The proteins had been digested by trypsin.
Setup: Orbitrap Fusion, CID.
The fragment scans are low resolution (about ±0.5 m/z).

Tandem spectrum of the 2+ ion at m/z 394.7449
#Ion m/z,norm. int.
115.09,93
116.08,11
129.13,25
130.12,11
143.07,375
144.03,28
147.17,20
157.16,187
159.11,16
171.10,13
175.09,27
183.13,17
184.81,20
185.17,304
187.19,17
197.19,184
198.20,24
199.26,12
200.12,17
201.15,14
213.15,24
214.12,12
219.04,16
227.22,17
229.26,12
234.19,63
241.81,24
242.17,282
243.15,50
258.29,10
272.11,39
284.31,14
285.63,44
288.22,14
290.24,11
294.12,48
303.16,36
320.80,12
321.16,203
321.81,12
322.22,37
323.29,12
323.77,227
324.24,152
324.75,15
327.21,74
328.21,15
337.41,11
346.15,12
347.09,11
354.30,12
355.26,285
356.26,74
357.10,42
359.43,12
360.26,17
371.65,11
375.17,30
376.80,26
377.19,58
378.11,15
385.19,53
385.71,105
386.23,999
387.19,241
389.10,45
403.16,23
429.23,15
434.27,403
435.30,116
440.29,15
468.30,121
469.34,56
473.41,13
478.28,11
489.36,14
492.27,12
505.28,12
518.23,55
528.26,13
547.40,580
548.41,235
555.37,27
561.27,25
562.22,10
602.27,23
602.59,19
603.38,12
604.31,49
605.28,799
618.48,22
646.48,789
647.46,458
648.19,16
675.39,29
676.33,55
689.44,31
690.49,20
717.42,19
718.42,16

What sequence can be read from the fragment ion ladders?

The neutral mass is 787.475 Da for the 2+ precursor at m/z 394.7449.

From the C-terminus, the y series, with water plus one proton (19.018) as its origin:
y1 147.17: +128.15 = K/Q
y2 234.19: +87.02 = S
y3 321.16: +86.97 = S
y4 434.27: +113.11 = L/I
y5 547.40: +113.13 = L/I
y6 646.48: +99.08 = V
Between the last y ion and the whole peptide (MH+): 142.00 = a mass that would fit A + A

b ladder (N-terminus first), start = proton (1.007):
b2 143.07: +142.06 = a mass that would fit A + A
b3 242.17: +99.10 = V
b4 355.26: +113.09 = L/I
b5 468.30: +113.04 = L/I
b6 555.37: +87.07 = S
How far from the last b ion to MH+ minus water? 215.10 = maybe K/Q + S, or N + T; order not shown

Together the steps give <142.06>VLLSS(K/Q), with each open stretch written as its mass. Each L may be isoleucine.

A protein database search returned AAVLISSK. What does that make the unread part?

- AA: calculated 142.074, observed 142.06
The peptide's calculated mass is 787.480 Da.

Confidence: almost certain, 99%
Fragment annotation:
m/z 147.17: y1
m/z 234.19: y2
m/z 321.16: y3
m/z 434.27: y4
m/z 547.40: y5
m/z 646.48: y6
m/z 323.77: y6^2+
m/z 143.07: b2
m/z 242.17: b3
m/z 355.26: b4
m/z 468.30: b5
m/z 555.37: b6
m/z 129.13: y1-H2O
m/z 303.16: y3-H2O
m/z 115.09: a2
m/z 327.21: a4
m/z 386.23: prec-H2O^2+
m/z 356.26: b4 isotope
m/z 435.30: y4 isotope
m/z 548.41: y5 isotope